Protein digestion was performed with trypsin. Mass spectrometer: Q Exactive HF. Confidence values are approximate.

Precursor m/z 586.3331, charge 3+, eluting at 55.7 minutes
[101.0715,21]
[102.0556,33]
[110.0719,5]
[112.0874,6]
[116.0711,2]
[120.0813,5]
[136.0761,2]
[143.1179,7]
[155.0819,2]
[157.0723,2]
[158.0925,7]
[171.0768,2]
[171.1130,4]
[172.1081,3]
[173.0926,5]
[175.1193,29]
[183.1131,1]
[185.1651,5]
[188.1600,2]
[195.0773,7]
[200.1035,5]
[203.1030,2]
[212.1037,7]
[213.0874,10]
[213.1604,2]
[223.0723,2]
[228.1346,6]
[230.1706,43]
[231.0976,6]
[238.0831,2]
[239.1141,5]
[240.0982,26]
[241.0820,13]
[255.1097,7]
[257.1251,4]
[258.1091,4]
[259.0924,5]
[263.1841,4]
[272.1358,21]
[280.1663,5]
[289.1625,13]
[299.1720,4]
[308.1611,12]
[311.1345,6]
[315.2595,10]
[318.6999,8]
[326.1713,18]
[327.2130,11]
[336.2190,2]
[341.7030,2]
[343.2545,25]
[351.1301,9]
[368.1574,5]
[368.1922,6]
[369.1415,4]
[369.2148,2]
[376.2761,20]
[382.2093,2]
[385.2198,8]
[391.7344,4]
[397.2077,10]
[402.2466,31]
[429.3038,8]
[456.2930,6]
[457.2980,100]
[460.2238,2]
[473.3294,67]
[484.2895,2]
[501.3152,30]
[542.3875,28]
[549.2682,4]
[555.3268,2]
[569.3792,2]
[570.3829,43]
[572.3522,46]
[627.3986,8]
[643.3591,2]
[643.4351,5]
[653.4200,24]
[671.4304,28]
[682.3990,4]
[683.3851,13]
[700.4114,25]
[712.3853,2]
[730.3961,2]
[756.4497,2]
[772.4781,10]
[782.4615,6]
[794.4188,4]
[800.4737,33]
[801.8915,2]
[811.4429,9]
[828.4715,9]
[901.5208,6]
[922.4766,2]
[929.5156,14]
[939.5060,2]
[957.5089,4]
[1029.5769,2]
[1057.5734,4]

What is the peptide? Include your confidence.
  (tmt)-LNITEEQQAVLNR [99%]

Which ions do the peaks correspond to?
{"101.0715": "imm. Q", "102.0556": "imm. E", "112.0874": "imm. R-NH3", "143.1179": "int(AV-CO)", "158.0925": "y1-NH3", "171.1130": "int(AV)", "172.1081": "int(QA-CO)", "175.1193": "y1", "185.1651": "int(VL-CO)", "200.1035": "int(QA)", "203.1030": "int(TE-CO)", "213.0874": "int(TE-H2O)", "213.1604": "int(VL)", "228.1346": "int(NI)", "230.1706": "cleaved tag", "231.0976": "int(TE)", "240.0982": "int(EQ-H2O)", "241.0820": "int(EE-H2O)", "257.1251": "int(QQ)", "258.1091": "int(EQ)", "259.0924": "int(EE)", "272.1358": "y2-NH3", "289.1625": "y2", "299.1720": "int(QAV)", "315.2595": "a1", "343.2545": "b1", "385.2198": "y3-NH3", "402.2466": "y3", "429.3038": "a2", "457.2980": "b2", "484.2895": "y4-NH3", "501.3152": "y4", "542.3875": "a3", "555.3268": "y5-NH3", "570.3829": "b3", "572.3522": "y5", "643.4351": "a4", "653.4200": "b4-H2O", "671.4304": "b4", "683.3851": "y6-NH3", "700.4114": "y6", "772.4781": "a5", "782.4615": "b5-H2O", "800.4737": "b5", "811.4429": "y7-NH3", "828.4715": "y7", "901.5208": "a6", "929.5156": "b6", "939.5060": "y8-H2O", "957.5089": "y8", "1029.5769": "a7", "1057.5734": "b7"}

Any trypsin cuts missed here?
None.

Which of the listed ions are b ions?
b1, b2, b3, b4, b5, b6 and b7.